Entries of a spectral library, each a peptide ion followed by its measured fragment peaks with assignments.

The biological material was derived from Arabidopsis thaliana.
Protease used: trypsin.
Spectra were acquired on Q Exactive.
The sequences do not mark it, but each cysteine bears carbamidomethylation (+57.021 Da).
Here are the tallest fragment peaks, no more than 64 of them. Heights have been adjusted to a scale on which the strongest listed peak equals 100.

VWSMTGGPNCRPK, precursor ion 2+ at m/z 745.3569
110.072	75	?
127.087	75	?
129.102	43	y1-H2O
130.065	30	?
130.087	17	y1-NH3
132.081	9	?
136.076	19	?
138.056	3	?
147.113	30	y1
159.092	33	immonium W
175.119	59	?
183.149	3	?
187.087	31	?
203.103	3	?
215.140	6	?
231.097	31	?
246.182	7	?
252.109	10	?
256.130	5	?
258.161	36	a2
271.176	10	?
286.155	32	b2
344.181	49	?
355.175	10	b3-H2O
373.190	18	b3
384.265	6	?
457.265	12	?
514.373	33	?
554.126	3	?
654.245	11	?
659.382	6	?
681.367	20	?
700.435	16	?
771.394	19	y6
828.410	17	y7
885.436	61	y8
976.436	7	?
986.485	51	y9
1117.534	26	y10
1118.522	11	?
1187.531	3	y11-NH3
1204.556	100	y11
How sure: firm